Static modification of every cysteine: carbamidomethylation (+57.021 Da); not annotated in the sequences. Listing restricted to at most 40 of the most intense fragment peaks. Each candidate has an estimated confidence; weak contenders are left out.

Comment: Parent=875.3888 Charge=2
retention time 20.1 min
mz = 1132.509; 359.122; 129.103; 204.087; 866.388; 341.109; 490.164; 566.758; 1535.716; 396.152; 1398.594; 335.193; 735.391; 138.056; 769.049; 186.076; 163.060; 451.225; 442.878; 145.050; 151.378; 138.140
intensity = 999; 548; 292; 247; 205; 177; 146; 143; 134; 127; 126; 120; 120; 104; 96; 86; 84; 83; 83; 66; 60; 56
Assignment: ENDMKPPDNTDSASTK
Assignment confidence: probable, 90%
Also possible: none
PTMs: none; Elemental formula: C69H112N20O31S; Matched intensity: 64%; Cleavages seen: 4 of 15; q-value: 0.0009; From protein: G protein-regulated inducer of neurite outgrowth 1 (Gprin1, Q3UNH4); Position in protein: 230-245; Protein's organism: Mus musculus; Order not fixed by the main ion series: E1-D3, P6-A13, S14-K16
Peak identities: 335.193 -> y3 +STK, 1132.509 -> y11, 566.758 -> y11(2+), 359.122 -> b3 +END, 490.164 -> b4 +M, 129.103 -> y1-H2O, 341.109 -> b3-H2O, 866.388 -> precursor-H2O(2+)

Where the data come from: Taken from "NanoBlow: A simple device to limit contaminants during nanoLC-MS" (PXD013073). Sample species: Mus musculus. enzyme=trypsin. Fragmentation: HCD; instrument: Q Exactive.